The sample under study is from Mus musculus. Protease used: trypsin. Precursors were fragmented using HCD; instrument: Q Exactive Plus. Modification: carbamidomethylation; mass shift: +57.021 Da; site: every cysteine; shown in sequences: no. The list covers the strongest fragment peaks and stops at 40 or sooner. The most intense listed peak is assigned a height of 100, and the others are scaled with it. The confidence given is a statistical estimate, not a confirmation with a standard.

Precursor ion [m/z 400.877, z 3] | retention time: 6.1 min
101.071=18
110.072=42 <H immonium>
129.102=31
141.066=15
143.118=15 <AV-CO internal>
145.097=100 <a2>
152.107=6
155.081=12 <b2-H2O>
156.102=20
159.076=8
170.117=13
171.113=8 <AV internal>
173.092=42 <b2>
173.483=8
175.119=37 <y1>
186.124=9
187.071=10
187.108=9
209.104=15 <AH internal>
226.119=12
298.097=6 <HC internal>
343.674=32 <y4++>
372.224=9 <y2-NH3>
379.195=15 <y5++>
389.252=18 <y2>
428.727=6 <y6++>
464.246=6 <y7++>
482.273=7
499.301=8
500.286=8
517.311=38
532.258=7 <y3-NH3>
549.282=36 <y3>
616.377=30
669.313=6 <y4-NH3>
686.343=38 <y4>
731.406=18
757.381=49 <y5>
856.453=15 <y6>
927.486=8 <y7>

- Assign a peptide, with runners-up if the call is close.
  TATAVAHCK[hydroxyisobutyryl]R - very likely, 90%